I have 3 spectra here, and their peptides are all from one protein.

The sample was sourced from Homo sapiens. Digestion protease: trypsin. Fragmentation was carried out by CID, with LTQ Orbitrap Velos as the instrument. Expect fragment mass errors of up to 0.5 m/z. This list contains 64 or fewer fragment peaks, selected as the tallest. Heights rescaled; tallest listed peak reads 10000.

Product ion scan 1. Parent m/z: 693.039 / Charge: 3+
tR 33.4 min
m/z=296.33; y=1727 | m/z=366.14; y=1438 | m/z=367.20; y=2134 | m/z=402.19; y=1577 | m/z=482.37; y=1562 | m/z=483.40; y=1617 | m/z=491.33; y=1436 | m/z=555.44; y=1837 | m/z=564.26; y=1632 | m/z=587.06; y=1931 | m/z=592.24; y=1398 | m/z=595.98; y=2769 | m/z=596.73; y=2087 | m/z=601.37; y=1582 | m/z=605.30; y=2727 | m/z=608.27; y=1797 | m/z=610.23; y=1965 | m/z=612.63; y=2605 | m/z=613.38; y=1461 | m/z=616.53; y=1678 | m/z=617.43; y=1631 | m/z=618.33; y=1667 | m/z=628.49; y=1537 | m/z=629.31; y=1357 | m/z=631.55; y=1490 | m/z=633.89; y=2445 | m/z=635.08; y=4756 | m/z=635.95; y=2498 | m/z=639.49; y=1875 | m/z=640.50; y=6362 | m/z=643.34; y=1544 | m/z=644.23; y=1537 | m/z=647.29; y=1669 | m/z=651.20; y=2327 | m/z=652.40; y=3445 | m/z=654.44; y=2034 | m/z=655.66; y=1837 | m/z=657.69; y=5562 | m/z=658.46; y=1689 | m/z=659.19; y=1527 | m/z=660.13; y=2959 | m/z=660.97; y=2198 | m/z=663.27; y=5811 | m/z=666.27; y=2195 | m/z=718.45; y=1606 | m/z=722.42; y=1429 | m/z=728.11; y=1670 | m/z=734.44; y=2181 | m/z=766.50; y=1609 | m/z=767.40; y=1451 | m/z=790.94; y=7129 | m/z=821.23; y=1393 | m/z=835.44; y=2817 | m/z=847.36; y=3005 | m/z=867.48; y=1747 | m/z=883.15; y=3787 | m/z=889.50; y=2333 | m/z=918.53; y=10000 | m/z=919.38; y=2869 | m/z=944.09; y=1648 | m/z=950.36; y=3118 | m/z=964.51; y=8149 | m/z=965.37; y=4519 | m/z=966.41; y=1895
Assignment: QIAAIHK[Label:13C(6)15N(2)]DLEDTEANK[Label:13C(6)15N(2)]EK[Label:13C(6)15N(2)]
ID confidence: 0.99
Other candidates: none close
What each peak is:
b(4)-H2O	366.14
y(3)-H2O	402.19
b(10)++	564.26
y(5)	605.30
y(11)++	654.44
b(12)-H2O++	663.27
y(12)++	722.42
y(6)	734.44
y(13)++	790.94
y(7)	835.44
y(14)++	847.36
b(8)-H2O	867.48
y(15)++	883.15
y(16)++	918.53
y(8)	950.36

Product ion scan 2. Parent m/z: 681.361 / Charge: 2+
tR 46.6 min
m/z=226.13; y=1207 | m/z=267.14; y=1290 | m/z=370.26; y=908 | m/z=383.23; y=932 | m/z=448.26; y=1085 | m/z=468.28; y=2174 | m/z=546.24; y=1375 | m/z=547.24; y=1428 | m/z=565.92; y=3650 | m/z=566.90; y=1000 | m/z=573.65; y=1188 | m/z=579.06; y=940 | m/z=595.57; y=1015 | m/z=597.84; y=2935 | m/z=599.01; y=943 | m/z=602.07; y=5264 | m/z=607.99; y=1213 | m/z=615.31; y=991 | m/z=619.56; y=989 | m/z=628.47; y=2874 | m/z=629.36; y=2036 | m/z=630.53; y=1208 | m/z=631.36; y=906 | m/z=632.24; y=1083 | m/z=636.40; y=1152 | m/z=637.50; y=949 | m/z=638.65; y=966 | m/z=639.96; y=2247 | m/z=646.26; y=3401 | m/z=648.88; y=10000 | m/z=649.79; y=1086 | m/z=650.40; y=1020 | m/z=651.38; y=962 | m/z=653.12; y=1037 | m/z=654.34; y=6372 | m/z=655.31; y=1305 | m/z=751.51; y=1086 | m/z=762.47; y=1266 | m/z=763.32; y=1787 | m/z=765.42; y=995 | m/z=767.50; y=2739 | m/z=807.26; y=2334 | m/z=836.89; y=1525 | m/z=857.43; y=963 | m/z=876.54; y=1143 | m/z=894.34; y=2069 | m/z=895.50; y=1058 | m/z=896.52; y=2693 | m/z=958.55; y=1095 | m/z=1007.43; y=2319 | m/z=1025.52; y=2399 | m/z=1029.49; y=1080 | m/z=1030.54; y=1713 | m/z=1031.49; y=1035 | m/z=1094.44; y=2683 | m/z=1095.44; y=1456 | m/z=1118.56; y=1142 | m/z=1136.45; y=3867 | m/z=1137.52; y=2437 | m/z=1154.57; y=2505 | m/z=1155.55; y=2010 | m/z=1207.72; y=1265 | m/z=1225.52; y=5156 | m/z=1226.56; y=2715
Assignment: K[Label:13C(6)15N(2)]AEEELGELEAK[Label:13C(6)15N(2)]
ID confidence: 0.99
Other candidates: none close
What each peak is:
y(2)	226.13
b(4)-H2O	448.26
y(4)	468.28
y(6)	654.34
y(6) isotope	655.31
b(7)	765.42
y(7)	767.50
b(8)	894.34
b(8) isotope	895.50
y(8)	896.52
b(9)	1007.43
y(9)	1025.52
b(10)-H2O	1118.56
b(10)	1136.45
b(10) isotope	1137.52
y(10)	1154.57
y(10) isotope	1155.55
b(11)	1207.72
y(11)	1225.52
y(11) isotope	1226.56

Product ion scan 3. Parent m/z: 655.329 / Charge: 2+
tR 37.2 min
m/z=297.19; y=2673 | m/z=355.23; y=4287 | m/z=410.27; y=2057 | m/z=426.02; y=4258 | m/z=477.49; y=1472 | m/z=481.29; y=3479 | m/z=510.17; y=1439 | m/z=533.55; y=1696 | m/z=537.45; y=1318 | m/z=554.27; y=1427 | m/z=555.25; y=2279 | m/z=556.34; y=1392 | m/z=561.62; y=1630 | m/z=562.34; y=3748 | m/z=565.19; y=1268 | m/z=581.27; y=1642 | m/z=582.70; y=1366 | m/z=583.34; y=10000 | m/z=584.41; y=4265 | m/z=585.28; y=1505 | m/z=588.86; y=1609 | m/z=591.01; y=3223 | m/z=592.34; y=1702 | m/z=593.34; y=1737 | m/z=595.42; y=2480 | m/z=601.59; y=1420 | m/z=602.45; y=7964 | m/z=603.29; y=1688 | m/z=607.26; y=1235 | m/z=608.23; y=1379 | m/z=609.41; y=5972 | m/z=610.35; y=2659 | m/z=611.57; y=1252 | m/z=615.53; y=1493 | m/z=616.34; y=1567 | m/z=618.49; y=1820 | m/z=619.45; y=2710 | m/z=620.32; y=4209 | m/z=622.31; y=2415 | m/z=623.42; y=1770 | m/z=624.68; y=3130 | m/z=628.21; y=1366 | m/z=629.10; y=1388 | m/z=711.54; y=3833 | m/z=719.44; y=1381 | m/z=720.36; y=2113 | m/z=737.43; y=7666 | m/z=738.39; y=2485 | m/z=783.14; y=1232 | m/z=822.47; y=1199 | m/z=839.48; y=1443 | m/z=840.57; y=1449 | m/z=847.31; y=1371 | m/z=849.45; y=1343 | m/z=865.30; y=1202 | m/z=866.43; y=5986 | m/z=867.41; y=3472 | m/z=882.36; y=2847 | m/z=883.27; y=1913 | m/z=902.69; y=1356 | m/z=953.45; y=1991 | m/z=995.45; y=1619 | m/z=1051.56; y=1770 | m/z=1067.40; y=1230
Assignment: EENAEQQALAAK[Label:13C(6)15N(2)]
ID confidence: 0.99
Other candidates: none close
What each peak is:
y(3)	297.19
y(4)	410.27
y(5)	481.29
b(5)-H2O	555.25
y(11)++	591.01
y(6)-NH3	592.34
y(6)	609.41
y(6) isotope	610.35
y(7)-NH3	720.36
y(7)	737.43
y(7) isotope	738.39
y(8)-NH3	849.45
y(8)	866.43
y(8) isotope	867.41
b(8)-H2O	882.36
b(8)-H2O isotope	883.27
b(9)-H2O	995.45
y(10)	1051.56

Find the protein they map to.
Structural maintenance of chromosomes protein 3 (SMC3, Q9UQE7).

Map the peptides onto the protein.
QIAAIHKDLEDTEANKEK (412-429), EENAEQQALAAK (475-486), KAEEELGELEAK (684-695).

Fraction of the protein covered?
Covered residues: 42/1217 (3%).